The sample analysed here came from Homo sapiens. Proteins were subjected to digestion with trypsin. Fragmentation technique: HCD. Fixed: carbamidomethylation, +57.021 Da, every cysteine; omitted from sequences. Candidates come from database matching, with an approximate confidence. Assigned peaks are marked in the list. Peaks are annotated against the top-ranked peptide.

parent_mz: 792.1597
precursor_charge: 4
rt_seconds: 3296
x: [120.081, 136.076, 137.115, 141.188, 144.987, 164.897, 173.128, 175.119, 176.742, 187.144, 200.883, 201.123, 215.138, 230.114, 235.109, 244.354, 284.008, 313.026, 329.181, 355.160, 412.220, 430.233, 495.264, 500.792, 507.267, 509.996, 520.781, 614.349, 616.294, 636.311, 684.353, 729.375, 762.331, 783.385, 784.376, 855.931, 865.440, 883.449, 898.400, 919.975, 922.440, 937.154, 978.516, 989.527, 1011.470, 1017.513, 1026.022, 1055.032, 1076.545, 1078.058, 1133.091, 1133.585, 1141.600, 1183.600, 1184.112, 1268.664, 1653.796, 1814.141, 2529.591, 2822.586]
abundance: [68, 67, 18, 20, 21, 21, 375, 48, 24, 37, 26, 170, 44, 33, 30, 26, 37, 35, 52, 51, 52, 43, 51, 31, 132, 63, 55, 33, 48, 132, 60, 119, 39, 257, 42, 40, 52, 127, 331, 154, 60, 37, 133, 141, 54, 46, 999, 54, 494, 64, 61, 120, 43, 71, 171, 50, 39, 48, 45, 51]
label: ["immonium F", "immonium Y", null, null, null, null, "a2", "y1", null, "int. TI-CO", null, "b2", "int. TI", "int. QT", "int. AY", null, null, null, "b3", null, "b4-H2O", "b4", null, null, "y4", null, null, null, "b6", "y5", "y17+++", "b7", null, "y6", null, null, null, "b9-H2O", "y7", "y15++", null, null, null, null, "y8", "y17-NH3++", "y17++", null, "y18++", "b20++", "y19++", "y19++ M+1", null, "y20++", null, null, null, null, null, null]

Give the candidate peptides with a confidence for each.
SLQTADIATITPDQVRPIAYIDFENAFR, probability 99%

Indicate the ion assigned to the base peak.
The ion at m/z 1026.022 is y17++, corresponding to the last 17 residues (PDQVRPIAYIDFENAFR), charge 2+.

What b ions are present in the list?
b2, b3, b4, b6, b7 and b20.